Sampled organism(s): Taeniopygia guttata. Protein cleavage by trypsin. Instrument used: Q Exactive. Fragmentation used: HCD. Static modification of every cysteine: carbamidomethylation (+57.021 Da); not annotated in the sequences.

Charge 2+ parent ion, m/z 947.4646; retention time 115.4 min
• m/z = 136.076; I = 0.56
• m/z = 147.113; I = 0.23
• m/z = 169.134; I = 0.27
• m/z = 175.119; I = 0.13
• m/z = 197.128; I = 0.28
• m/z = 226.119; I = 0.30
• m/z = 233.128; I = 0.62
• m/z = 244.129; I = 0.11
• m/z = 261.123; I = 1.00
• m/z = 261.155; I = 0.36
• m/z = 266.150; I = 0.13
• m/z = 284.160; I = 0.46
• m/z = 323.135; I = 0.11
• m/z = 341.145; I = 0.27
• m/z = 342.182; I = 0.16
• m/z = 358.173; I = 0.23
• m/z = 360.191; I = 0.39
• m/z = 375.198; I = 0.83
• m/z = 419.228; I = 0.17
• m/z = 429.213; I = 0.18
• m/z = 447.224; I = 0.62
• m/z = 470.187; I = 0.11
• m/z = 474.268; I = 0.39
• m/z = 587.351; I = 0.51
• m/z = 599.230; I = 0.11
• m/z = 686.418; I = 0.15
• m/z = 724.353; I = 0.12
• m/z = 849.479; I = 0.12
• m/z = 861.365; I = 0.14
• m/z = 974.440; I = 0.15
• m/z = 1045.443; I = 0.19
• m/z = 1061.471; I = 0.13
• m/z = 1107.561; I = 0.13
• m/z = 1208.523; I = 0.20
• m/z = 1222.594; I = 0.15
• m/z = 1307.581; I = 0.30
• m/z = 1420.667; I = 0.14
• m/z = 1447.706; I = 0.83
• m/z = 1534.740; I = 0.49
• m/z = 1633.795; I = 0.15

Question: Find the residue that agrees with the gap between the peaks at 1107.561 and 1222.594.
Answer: A gap of 115.033 fits aspartate (D), residue mass 115.027.

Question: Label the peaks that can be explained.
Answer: 147.113 is y1; 261.155 is y2; 375.198 is y3; 474.268 is y4; 587.351 is y5; 686.418 is y6; 849.479 is y7; 1107.561 is y9; 1222.594 is y10; 1447.706 is y12; 724.353 is y12²⁺; 1534.740 is y13; 261.123 is b2; 360.191 is b3; 447.224 is b4; 1045.443 is b9; 1208.523 is b10; 1307.581 is b11; 1420.667 is b12; 244.129 is y2-NH3; 358.173 is y3-NH3; 342.182 is b3-H2O; 429.213 is b4-H2O; 233.128 is a2; 419.228 is a4; 169.134 is internal PV-CO; 197.128 is internal PV; 226.119 is internal PQ; 266.150 is internal PVS-H2O; 284.160 is internal PVS; 341.145 is internal PQD; 470.187 is internal PQDE; 599.230 is internal PQDEE; 136.076 is immonium Y

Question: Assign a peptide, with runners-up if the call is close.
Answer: YPVSPQDEEYVLVNNK
Confidence: 0.98
Alternative assignments: none found